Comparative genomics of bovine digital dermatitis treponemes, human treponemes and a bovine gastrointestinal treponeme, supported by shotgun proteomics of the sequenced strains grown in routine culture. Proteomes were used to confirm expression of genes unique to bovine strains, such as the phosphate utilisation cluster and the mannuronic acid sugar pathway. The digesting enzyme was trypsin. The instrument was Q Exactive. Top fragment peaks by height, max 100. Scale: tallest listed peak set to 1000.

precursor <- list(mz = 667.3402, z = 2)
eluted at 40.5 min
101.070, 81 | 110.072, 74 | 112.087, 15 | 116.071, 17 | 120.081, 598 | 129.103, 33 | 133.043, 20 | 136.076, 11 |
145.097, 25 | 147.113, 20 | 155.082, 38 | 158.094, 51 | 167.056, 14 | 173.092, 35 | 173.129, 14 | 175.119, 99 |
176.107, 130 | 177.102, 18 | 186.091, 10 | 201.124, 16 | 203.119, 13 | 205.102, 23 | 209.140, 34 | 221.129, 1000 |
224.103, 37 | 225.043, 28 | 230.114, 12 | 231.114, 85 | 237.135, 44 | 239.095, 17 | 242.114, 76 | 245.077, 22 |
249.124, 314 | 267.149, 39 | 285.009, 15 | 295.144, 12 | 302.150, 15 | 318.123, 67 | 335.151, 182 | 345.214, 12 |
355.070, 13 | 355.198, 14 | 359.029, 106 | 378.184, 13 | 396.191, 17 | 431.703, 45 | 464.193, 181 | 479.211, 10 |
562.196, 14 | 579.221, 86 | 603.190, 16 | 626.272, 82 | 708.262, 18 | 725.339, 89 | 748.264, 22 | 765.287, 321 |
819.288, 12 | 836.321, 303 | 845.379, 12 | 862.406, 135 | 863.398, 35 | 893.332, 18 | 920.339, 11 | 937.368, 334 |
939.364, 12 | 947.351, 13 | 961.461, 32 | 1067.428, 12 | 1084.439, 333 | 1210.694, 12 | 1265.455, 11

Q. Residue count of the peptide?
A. 12 amino acid residues.

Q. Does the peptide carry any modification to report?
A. Yes, report carbamidomethylation on C10.

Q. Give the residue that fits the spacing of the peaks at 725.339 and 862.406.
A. With a residue mass of 137.059, histidine (H) matches the gap of 137.067.

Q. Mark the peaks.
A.
- y1 +R, 175.119
- y5, 626.272
- y6 +V, 725.339
- y7 +H, 862.406
- y7++, 431.703
- y8 +V, 961.461
- b2 +AT, 173.092
- y1-NH3, 158.094
- y7-NH3, 845.379
- b2-H2O, 155.082
- b3-H2O, 242.114
- b4-H2O, 355.198
- a2, 145.097
- immonium H, 110.072
- immonium R-NH3, 112.087
- immonium F, 120.081
- immonium C(cam), 133.043

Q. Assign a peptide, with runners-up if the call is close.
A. ATSLVHVFSC(cam)GR
Assignment confidence: 0.99
Other possibilities: nothing close
Another precursor seems to contribute: TFFTAGEDEC(cam)R [z=2] - b2 249.124, y2 335.151, b3 396.191, y3 464.193, y4 579.221, y5 708.262, y6 765.287, y7 836.321, y8 937.368, y9 1084.439